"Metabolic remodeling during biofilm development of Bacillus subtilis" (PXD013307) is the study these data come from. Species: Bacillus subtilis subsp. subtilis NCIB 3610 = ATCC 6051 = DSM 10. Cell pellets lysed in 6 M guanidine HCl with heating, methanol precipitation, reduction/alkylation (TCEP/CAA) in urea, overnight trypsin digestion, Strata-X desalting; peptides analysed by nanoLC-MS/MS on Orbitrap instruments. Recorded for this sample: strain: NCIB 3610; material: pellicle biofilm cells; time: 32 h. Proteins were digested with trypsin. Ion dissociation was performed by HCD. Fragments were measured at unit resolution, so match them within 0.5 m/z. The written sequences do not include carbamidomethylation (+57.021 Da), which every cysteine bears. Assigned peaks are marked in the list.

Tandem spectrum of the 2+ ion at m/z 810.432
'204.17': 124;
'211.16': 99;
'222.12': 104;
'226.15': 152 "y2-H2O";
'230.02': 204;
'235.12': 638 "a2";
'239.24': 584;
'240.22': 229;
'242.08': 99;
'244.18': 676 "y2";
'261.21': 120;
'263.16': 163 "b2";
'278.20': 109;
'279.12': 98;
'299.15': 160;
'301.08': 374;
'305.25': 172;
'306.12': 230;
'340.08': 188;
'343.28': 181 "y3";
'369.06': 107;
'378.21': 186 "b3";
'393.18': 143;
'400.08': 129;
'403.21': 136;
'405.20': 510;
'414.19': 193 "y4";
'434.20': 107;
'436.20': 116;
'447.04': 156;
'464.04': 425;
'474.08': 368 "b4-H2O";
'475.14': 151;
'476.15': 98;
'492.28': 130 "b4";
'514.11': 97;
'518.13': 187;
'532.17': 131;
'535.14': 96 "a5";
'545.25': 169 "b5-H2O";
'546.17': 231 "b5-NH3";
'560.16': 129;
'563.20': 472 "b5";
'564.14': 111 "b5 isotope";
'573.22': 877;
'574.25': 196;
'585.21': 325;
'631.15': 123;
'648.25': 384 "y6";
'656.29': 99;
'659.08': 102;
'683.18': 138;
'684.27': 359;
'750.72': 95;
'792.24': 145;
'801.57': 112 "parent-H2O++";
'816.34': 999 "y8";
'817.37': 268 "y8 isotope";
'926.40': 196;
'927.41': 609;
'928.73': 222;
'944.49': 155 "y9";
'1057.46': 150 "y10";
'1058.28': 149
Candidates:
* VYDNAIQPAPHAVPK (high)
Mods: none
Monoisotopic mass: 1618.8467 Da
Matched intensity: 39%
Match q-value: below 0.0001